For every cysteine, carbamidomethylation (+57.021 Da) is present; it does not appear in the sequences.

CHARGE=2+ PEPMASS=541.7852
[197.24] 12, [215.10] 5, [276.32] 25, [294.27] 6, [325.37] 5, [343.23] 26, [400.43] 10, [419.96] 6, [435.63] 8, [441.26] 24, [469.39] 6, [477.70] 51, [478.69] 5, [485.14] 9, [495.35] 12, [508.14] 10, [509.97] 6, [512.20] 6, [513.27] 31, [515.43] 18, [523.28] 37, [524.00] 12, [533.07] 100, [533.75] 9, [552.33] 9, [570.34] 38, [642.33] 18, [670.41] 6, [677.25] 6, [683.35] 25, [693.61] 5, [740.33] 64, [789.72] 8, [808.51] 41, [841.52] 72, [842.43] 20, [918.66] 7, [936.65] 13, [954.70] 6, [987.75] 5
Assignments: 294.27 -> y(2), 441.26 -> y(3), 570.34 -> y(4), 683.35 -> y(5), 740.33 -> y(6), 841.52 -> y(7), 954.70 -> y(8), 477.70 -> y(8) 2+, 343.23 -> b(4), 400.43 -> b(5), 642.33 -> b(7), 276.32 -> y(2)-H2O, 552.33 -> y(4)-H2O, 325.37 -> b(4)-H2O, 495.35 -> b(6)-H2O, 918.66 -> b(9)-H2O, 513.27 -> b(6) or y(9) 2+, 936.65 -> b(9) or y(8)-H2O, 533.07 -> p-H2O 2+, 842.43 -> y(7) isotope
Match: GAITGLQ[Deamidated]FM[Oxidation]K, high
Matched intensity: 72%
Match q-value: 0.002
Source protein: Macrofage activating glycoprotein (M408DRAFT_332704, A0A0C2W8Q9)
Residues: 112-121
Order not fixed by the main ion series: G1-A2, M9-K10

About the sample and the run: Sample from Serendipita vermifera MAFF 305830. The peptides result from digestion with trypsin. Fragments were measured at unit resolution, so match them within 0.5 m/z.